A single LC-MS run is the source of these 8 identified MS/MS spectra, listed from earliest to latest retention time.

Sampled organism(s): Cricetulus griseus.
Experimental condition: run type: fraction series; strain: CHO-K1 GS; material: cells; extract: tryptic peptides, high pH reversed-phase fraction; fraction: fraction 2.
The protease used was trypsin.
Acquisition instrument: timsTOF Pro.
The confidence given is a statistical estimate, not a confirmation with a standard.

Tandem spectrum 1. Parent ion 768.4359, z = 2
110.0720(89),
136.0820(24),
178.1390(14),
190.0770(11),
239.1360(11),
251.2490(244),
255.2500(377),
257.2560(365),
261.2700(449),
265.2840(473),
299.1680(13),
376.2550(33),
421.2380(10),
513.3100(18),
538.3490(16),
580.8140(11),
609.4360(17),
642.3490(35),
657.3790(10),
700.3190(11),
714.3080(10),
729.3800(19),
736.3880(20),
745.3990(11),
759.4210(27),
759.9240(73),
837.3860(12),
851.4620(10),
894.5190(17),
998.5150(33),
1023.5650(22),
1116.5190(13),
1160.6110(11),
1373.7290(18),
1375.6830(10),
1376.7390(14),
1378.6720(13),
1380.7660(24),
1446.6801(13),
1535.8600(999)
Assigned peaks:
mz,ion
110.07,immonium H
376.26,b1
513.31,b2
538.35,y2
580.81,y7(2+)
642.35,b3
759.42,prec-H2O(2+)
759.92,prec-NH3(2+)
894.52,y5
998.52,b6
1023.57,y6
1160.61,y7
1535.86,prec
Candidate: (tmtpro)-AHENEISK(tmtpro) [90%]
Calculated monoisotopic mass: 1534.8601 Da
Matched intensity: 38%
Backbone bonds with an ion: 4 of 7

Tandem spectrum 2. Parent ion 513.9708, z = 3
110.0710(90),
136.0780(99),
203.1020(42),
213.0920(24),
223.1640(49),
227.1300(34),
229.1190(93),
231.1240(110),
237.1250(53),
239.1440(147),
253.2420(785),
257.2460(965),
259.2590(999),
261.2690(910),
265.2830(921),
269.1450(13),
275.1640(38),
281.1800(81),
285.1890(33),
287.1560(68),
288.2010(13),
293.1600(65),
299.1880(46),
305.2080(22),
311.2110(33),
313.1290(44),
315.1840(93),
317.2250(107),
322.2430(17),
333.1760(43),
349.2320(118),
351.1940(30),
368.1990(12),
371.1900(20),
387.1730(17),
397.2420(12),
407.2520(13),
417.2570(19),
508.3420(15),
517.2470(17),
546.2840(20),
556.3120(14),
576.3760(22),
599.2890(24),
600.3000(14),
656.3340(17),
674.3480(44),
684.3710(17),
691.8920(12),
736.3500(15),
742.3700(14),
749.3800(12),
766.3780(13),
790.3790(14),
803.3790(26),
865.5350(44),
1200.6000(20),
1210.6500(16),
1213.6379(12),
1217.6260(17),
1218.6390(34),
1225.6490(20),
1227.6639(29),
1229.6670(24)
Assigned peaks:
mz,ion
288.20,y2
546.28,y4
656.33,y5-H2O
674.35,y5
803.38,y6
Candidate: (tmtpro)-K(tmtpro)EQEELR [90%]
Calculated monoisotopic mass: 1538.8914 Da
Matched intensity: 2%
Backbone bonds with an ion: 4 of 6

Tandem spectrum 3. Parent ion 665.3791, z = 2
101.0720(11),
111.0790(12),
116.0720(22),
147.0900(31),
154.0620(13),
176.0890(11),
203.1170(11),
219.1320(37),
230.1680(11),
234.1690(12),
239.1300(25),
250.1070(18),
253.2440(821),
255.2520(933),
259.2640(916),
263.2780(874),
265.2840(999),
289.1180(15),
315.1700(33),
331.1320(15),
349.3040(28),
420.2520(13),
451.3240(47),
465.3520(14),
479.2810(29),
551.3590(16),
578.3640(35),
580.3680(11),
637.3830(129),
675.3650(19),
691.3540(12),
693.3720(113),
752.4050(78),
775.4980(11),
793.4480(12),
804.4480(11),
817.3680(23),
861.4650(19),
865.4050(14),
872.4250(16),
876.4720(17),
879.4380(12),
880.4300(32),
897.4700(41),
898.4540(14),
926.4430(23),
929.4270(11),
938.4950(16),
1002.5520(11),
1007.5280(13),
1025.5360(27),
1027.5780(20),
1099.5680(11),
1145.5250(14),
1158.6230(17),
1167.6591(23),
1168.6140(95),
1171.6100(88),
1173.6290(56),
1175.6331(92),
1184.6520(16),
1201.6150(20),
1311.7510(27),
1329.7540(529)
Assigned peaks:
mz,ion
451.32,y1
479.28,b2
580.37,y2
637.38,y3
675.37,b4-H2O
693.37,b4
752.41,y4
879.44,b6
938.50,y6
1329.75,prec
Candidate: (tmtpro)-SSVDGEK(tmtpro) [90%]
Calculated monoisotopic mass: 1328.7433 Da
Matched intensity: 15%
Backbone bonds with an ion: 6 of 6

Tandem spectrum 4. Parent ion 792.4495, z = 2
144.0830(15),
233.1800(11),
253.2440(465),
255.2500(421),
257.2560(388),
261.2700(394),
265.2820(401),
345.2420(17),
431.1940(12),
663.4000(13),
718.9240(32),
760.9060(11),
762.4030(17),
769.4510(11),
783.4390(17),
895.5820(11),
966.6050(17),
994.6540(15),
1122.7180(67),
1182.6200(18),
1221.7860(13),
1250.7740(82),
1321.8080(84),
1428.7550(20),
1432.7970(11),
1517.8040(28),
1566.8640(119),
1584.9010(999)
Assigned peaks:
mz,ion
718.92,b8(2+)
783.44,prec-H2O(2+)
895.58,b3
994.65,b4
1122.72,b5
1250.77,b6
1321.81,b7
Candidate: (tmtpro)-K(tmtpro)GTVQQADE [90%]
Calculated monoisotopic mass: 1582.8812 Da
Matched intensity: 8%
Backbone bonds with an ion: 6 of 8

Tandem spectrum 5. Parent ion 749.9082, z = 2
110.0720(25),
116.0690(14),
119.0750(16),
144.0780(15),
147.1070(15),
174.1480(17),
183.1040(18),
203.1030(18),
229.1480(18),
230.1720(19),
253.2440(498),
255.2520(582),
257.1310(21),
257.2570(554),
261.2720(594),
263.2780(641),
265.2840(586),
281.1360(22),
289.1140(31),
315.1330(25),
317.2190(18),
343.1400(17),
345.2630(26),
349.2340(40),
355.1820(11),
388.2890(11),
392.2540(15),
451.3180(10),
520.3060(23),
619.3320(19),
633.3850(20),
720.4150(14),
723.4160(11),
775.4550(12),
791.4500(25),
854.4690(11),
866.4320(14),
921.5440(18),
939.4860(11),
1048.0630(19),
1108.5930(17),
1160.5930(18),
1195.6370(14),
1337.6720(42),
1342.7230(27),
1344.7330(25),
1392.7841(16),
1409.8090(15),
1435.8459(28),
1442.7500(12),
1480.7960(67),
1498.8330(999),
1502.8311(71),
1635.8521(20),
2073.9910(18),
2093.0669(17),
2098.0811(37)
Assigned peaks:
mz,ion
281.14,y5-H2O(2+)
392.25,b1
520.31,b2
633.39,b3
720.42,b4
866.43,y8
1195.64,b9
Candidate: (tmtpro)-SQISSLSSTER [90%]
Calculated monoisotopic mass: 1497.7959 Da
Matched intensity: 2%
Backbone bonds with an ion: 5 of 10

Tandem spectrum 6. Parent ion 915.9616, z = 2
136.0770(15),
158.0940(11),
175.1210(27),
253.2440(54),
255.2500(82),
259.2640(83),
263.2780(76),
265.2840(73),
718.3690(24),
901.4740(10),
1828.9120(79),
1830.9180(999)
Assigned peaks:
mz,ion
136.08,immonium Y
158.09,y1-NH3
175.12,y1
718.37,y6
901.47,b5
1830.92,prec
Candidate: (tmtpro)-QASFYPDVSEEVR [90%]
Calculated monoisotopic mass: 1829.9120 Da
Matched intensity: 71%
Backbone bonds with an ion: 3 of 12

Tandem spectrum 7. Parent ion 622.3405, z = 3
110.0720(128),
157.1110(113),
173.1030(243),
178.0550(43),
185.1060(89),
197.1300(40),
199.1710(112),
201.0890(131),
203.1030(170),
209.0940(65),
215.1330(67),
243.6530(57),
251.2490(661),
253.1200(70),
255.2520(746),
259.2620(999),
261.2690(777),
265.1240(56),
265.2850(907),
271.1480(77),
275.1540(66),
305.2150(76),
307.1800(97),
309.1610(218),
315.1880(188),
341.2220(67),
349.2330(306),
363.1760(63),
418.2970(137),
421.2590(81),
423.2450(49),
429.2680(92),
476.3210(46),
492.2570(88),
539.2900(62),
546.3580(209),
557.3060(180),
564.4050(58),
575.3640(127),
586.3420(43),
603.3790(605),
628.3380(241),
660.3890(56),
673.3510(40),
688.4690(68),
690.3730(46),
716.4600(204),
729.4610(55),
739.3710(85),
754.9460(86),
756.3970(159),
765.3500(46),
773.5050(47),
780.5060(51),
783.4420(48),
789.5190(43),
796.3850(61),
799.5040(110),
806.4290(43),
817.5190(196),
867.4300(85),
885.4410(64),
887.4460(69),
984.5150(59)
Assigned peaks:
mz,ion
305.22,cleaved tag
418.30,b1
492.26,y4
546.36,b2
557.31,y5-CH4SO
586.34,b3-NH3
603.38,b3
628.34,y6-CH4SO
688.47,a4
716.46,b4
756.40,y7-CH4SO
789.52,a5
799.50,b5-H2O
817.52,b5
885.44,y8-CH4SO
984.52,y9-CH4SO
Candidate: (tmtpro)-IQGLTVEQAEAVM(ox)R [90%]
Calculated monoisotopic mass: 1864.0049 Da
Matched intensity: 24%
Backbone bonds with an ion: 6 of 13

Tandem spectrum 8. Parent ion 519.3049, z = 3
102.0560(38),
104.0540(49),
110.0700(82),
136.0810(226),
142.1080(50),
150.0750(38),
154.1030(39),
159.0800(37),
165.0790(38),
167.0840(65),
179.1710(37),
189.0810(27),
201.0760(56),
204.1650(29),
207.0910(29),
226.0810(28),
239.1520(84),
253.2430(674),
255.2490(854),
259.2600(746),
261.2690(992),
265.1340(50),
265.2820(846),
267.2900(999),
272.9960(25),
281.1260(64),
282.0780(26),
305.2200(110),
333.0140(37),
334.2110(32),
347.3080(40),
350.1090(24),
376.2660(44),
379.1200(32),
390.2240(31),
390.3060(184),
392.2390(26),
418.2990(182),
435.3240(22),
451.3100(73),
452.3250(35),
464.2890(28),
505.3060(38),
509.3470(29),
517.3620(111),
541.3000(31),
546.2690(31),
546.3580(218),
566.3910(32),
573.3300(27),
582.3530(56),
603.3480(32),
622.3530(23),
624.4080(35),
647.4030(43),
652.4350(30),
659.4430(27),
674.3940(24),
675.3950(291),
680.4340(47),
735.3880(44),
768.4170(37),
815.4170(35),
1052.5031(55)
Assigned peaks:
mz,ion
104.05,immonium M
390.31,a1
418.30,b1
451.31,y1
546.36,b2
582.35,y2
647.40,a3
675.40,b3
768.42,y4
Candidate: (tmtpro)-IQEIGEMK(tmtpro) [90%]
Calculated monoisotopic mass: 1554.8937 Da
Matched intensity: 13%
Backbone bonds with an ion: 6 of 7